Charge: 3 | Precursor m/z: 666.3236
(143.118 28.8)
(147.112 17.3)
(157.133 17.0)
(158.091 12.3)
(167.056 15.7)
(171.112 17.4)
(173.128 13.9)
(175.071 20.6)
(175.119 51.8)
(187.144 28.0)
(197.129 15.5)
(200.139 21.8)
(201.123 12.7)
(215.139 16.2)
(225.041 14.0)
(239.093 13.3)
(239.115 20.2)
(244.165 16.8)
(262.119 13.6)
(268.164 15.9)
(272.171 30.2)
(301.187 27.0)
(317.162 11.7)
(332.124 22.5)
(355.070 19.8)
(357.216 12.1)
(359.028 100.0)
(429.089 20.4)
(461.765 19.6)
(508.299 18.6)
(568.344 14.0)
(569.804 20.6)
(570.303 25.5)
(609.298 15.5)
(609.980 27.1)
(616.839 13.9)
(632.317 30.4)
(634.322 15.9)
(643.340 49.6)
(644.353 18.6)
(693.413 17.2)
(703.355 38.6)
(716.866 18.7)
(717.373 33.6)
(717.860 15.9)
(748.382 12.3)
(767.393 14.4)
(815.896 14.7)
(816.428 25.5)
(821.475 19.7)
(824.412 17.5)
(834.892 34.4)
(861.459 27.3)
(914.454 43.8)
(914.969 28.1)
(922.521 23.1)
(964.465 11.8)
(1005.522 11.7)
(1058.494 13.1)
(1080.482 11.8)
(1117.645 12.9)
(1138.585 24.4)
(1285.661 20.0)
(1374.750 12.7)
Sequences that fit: {"DSFNTFFSETGAGKHVPR": "confident, 99%"}
Calculated mass: 1995.9439 Da
Error: +2.5 ppm
Intensity explained: 33%
Bonds covered: 11 of 17
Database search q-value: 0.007
Observed mass: 1995.949 Da
Specificity: one end was not made by the enzyme
Peak labels:
175.119	y1
643.340	y12^2+
272.171	y2
570.303	y11^2+ iso1
1138.585	y11
922.521	y9
332.124	b3-18
175.071	a2
569.804	y11^2+
1285.661	y12
821.475	y8
461.765	y9^2+
716.866	y13^2+
508.299	y4
824.412	y15^2+
693.413	y6
634.322	y12-18^2+
815.896	y15-17^2+
767.393	y14^2+
158.091	y1-17

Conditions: This sample is of Mus musculus origin. Forebrain lysate co-immunoprecipitated with Ythdf2 antibody or IgG on Protein A/G Dynabeads; SDS-PAGE, in-gel reduction, alkylation and trypsin/Lys-C digestion; C18 cleanup; nanoLC (PepMap C18, 50 cm) on a Q Exactive Plus. Sample details: strain: C57BL/6; material: forebrain; time: postnatal day 0; genotype: wild type; treatment: Ythdf2 antibody pull-down; extract: co-immunoprecipitation, in-gel digest. enzyme=trypsin. Run on Q Exactive Plus, fragmented with HCD.